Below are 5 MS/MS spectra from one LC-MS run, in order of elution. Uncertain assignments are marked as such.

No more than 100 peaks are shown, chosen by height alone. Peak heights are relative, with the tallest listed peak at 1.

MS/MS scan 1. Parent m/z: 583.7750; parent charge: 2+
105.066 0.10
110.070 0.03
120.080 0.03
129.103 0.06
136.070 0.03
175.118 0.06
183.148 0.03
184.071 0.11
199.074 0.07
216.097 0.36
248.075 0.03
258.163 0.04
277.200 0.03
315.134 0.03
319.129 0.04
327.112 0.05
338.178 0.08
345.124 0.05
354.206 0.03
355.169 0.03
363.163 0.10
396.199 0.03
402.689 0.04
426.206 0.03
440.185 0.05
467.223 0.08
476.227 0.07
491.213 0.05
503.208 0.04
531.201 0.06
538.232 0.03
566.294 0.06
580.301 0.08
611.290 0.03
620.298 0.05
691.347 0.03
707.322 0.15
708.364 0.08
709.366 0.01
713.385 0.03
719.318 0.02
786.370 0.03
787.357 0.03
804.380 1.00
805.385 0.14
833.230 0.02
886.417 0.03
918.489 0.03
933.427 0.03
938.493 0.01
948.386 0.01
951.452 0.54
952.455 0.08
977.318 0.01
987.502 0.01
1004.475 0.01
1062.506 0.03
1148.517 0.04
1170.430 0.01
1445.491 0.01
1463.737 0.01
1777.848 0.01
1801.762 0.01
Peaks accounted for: 120.080 -> imm. F | 175.118 -> y1 | 199.074 -> b2-NH3 | 216.097 -> b2 | 327.112 -> internal PSC[Carbamidomethyl]-H2O | 345.124 -> internal PSC[Carbamidomethyl] | 363.163 -> b3 | 402.689 -> y6^2+ | 467.223 -> y7-H2O^2+ | 476.227 -> y7^2+ | 531.201 -> internal PSC[Carbamidomethyl]W | 620.298 -> y4 | 707.322 -> y5 | 786.370 -> y6-H2O | 787.357 -> y6-NH3 | 804.380 -> y6 | 805.385 -> y6 13C | 933.427 -> y7-H2O | 951.452 -> y7 | 952.455 -> y7 13C
Hits:
- SQFPSC[Carbamidomethyl]WVR, 98%

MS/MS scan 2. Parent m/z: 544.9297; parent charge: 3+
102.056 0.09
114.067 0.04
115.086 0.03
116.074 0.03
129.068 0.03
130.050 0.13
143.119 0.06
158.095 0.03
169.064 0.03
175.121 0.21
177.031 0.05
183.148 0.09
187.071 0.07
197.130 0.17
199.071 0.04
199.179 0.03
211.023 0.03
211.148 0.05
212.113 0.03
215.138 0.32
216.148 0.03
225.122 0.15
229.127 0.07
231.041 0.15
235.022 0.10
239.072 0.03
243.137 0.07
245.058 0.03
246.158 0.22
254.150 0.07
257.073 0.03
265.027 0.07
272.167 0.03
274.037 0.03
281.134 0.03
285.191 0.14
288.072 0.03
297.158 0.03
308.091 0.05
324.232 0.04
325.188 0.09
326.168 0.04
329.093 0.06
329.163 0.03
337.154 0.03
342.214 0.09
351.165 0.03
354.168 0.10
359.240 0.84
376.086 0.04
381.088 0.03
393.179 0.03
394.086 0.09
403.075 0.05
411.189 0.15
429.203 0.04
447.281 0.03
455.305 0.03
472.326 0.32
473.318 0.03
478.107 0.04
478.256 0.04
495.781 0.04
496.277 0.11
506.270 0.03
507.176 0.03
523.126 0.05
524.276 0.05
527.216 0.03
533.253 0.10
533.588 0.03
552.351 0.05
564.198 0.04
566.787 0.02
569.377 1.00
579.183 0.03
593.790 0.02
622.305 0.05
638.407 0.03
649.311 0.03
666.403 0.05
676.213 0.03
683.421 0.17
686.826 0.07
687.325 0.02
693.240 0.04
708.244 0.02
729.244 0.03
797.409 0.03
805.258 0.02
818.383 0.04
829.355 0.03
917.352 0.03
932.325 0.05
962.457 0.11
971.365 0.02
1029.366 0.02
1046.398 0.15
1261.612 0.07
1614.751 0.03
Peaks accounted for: 102.056 -> a1 | 158.095 -> y1-NH3 | 175.121 -> y1 | 187.071 -> internal EG | 215.138 -> a2 | 225.122 -> b2-H2O | 229.127 -> y2-NH3 | 243.137 -> b2 | 246.158 -> y2 | 285.191 -> y5^2+ | 324.232 -> internal PII | 325.188 -> internal NPI | 342.214 -> y6^2+ | 354.168 -> b3-H2O | 359.240 -> y3 | 411.189 -> b4-H2O | 429.203 -> b4 | 455.305 -> y4-NH3 | 472.326 -> y4 | 523.126 -> internal C[Glutathione]N | 524.276 -> b5-H2O | 552.351 -> y5-NH3 | 569.377 -> y5 | 666.403 -> y6-NH3 | 683.421 -> y6 | 686.826 -> y10-H2O^2+ | 687.325 -> y10-H2O^2+ 13C | 693.240 -> internal GIC[Glutathione]N | 1046.398 -> b7-H2O | 1261.612 -> y9
Hits:
- ELEGIC[Glutathione]NPIIAR, 90%

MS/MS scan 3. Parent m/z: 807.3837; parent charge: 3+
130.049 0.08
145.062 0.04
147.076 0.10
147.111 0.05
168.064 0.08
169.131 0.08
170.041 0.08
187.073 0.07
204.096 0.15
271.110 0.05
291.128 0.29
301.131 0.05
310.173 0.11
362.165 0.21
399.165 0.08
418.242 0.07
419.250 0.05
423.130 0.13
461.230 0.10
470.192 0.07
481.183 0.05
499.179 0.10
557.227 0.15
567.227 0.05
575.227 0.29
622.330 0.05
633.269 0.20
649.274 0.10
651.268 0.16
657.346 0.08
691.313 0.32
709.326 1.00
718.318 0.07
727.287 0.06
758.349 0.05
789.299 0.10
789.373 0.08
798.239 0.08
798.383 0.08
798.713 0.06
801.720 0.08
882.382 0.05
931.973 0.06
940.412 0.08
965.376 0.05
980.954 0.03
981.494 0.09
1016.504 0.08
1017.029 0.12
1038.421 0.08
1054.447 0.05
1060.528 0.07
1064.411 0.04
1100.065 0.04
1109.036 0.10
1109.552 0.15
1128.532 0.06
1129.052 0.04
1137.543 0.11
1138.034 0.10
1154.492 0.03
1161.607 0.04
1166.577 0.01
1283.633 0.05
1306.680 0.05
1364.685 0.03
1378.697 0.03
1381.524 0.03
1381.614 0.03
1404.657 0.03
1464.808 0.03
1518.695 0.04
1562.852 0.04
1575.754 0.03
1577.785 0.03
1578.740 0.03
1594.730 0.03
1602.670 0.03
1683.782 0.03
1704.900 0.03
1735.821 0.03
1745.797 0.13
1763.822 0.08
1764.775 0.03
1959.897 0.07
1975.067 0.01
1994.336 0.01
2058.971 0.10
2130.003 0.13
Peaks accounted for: 130.049 -> y1-NH3 | 145.062 -> b2 | 147.076 -> y1 | 187.073 -> y2-NH3 | 204.096 -> y2 | 291.128 -> y3 | 362.165 -> y4 | 399.165 -> b6-H3PO4 | 461.230 -> y5 | 470.192 -> b7-H3PO4 | 657.346 -> y7 | 798.383 -> y9-NH3 | 801.720 -> parent-NH3^3+ | 882.382 -> b18^2+ | 1016.504 -> y11 | 1038.421 -> b10 | 1109.036 -> b23^2+ | 1128.532 -> b24-H2O^2+ | 1137.543 -> b24^2+ | 1306.680 -> b14-H3PO4 | 1364.685 -> y15-H2O | 1404.657 -> b14 | 1518.695 -> b15 | 1745.797 -> b18-H2O | 1959.897 -> b20 | 2058.971 -> b21 | 2130.003 -> b22
Hits:
- SGS[Phospho]GGAAWQRPGVLNSSAPVVASGQ, 65%
- S[Phospho]GSGGAAWQRPGVLNSSAPVVASGQ, 30%
Positional isomers that this scan does not fully resolve.

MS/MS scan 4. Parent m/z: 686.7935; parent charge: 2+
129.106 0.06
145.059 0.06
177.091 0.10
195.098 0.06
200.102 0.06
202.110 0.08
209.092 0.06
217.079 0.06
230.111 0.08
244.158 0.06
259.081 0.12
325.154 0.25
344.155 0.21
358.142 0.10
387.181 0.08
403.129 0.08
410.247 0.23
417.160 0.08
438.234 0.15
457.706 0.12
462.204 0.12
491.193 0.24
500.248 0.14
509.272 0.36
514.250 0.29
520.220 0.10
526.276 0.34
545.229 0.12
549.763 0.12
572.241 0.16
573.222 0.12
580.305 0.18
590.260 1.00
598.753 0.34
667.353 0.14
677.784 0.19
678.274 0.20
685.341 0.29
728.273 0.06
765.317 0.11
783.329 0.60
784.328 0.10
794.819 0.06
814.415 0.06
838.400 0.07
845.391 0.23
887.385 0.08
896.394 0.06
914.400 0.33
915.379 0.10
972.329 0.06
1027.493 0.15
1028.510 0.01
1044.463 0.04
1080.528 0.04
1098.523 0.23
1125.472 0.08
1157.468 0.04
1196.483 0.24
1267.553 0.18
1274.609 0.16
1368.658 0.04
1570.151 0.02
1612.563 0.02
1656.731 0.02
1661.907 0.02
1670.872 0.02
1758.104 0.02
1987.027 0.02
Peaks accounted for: 145.059 -> b2 | 200.102 -> internal AQ | 230.111 -> y3-H2O | 344.155 -> b4 | 491.193 -> b5 | 572.241 -> b6-H2O | 590.260 -> b6 | 677.784 -> parent-H2O^2+ | 678.274 -> parent-NH3^2+ | 765.317 -> y8-H2O | 783.329 -> y8 | 784.328 -> y8 13C | 845.391 -> b9 | 914.400 -> b10-H3PO4 | 1027.493 -> b11-H3PO4 | 1098.523 -> b12-H3PO4 | 1125.472 -> b11 | 1196.483 -> b12 | 1267.553 -> b13
Hits:
- SGAQM[Oxidation]VPSAS[Phospho]IAAS, 90%
- SGAQM[Oxidation]VPS[Phospho]ASIAAS, 10%
Positional isomers that this scan does not fully resolve.

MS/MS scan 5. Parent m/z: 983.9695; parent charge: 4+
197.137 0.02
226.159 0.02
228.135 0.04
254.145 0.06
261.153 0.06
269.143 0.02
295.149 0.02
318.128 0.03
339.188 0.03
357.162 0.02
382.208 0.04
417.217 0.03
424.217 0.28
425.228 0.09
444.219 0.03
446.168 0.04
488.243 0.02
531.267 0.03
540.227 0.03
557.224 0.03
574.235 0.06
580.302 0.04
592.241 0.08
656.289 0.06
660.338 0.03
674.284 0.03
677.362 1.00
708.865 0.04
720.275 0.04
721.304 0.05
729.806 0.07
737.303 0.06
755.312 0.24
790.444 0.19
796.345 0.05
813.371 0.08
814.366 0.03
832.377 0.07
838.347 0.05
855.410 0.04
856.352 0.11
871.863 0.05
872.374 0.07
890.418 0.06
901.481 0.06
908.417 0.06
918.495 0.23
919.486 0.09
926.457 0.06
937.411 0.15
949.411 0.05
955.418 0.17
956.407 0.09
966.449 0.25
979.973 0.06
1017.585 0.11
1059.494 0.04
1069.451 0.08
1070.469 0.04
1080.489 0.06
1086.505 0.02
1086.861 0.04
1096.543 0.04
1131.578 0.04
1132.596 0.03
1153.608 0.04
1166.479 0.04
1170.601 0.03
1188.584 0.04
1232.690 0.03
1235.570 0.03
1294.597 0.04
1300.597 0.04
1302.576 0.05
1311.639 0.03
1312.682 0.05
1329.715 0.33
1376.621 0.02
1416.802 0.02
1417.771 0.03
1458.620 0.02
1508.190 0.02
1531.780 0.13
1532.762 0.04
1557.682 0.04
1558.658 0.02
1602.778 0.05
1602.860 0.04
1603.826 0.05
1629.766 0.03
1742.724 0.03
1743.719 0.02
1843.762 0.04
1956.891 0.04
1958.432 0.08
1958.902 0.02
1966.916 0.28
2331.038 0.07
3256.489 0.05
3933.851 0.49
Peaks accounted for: 261.153 -> y2 | 339.188 -> y6^2+ | 424.217 -> y3 | 580.302 -> y5 | 660.338 -> y6-NH3 | 677.362 -> y6 | 708.865 -> y13^2+ | 721.304 -> b7-H2O | 790.444 -> y7 | 901.481 -> y8-NH3 | 918.495 -> y8 | 979.973 -> y18-H2O^2+ | 1017.585 -> y9 | 1131.578 -> y21^2+ | 1188.584 -> y22^2+ | 1312.682 -> y12-NH3 | 1329.715 -> y12 | 1458.620 -> b13 | 1531.780 -> y14 | 1557.682 -> b14 | 1742.724 -> b16 | 1743.719 -> b16 13C | 1843.762 -> b17 | 1956.891 -> b18 | 1966.916 -> parent^2+ | 2331.038 -> b21 | 3256.489 -> b30
Hits:
- MGGTTQYTVNNQM[Dioxidation]VNATLM[Oxidation]NIADSPTNVQLPGVYNK, 30%
- M[Dioxidation]GGTTQYTVNNQMVNATLM[Oxidation]NIADSPTNVQLPGVYNK, 5%
Positional isomers that this scan does not fully resolve.

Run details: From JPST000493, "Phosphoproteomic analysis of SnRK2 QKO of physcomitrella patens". The study looks for phosphoproteins that act downstream of SnRK2 protein kinases in abscisic acid (ABA) signalling in the moss Physcomitrella patens. Phosphoproteomes of a SnRK2 quadruple knockout mutant were measured by label-free LC-MS/MS, presumably alongside wild type. Sample details: organism: Physcomitrella patens. Proteins were subjected to digestion with trypsin. Note that the instrument was TripleTOF 5600.